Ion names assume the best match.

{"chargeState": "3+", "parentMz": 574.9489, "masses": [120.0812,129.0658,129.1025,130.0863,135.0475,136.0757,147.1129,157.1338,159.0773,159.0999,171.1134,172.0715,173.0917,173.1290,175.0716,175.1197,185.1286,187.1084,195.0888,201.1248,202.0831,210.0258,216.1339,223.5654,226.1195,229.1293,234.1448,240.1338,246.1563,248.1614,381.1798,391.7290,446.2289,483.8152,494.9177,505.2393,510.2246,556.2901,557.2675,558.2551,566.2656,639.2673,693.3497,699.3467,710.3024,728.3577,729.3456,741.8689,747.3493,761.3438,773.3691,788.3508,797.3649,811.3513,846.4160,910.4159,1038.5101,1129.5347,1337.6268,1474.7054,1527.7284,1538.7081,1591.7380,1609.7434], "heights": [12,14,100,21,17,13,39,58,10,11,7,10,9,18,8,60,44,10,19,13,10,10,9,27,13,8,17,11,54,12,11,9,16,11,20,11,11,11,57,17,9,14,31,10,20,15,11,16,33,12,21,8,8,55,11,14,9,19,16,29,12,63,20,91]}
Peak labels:
| m/z | ion |
|---|---|
| 147.1129 | y(1) +K |
| 234.1448 | y(2) +S |
| 381.1798 | y(3) +M[Oxidation] |
| 510.2246 | y(4) +E |
| 639.2673 | y(5) +E |
| 710.3024 | y(6) +A |
| 811.3513 | y(7) +T |
| 910.4159 | y(8) +V |
| 1038.5101 | y(9) +K |
| 1337.6268 | y(12) +GQN |
| 1538.7081 | y(14) +SN |
| 1609.7434 | y(15) +A |
| 185.1286 | b(2) +IA |
| 129.1025 | y(1)-H2O |
| 130.0863 | y(1)-NH3 |
| 216.1339 | y(2)-H2O |
| 747.3493 | y(7)-CH4SO |
| 846.4160 | y(8)-CH4SO |
| 1474.7054 | y(14)-CH4SO |
| 761.3438 | y(14)-NH3^2 |
| 1591.7380 | y(15)-H2O |
| 157.1338 | a(2) |
Putative IDs:
1. IASNGQNKVTAEEM[Oxidation]SK (confident)
Formula: C69H119N21O28S
Monoisotopic mass: 1721.8254 Da
Precursor error: -0.3 ppm
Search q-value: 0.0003
Stretches of unproven order: S3-N4, G5-N7

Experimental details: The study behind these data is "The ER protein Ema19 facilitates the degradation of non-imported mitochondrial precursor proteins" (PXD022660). Species listed for the study: Chlamydomonas reinhardtii and Saccharomyces cerevisiae. The study asks how the ER membrane protein Ema19 affects the fate of mitochondrial precursor proteins that fail to be imported in yeast. Sample details: material: cell lysate; medium: full medium with 2% glucose; extract: GFP-Trap co-immunoprecipitation, on-bead tryptic digest. Protein cleavage by trypsin. The peptides were measured on Q Exactive HF. Fragments with a clear isotope pattern were recalculated as singly charged ions.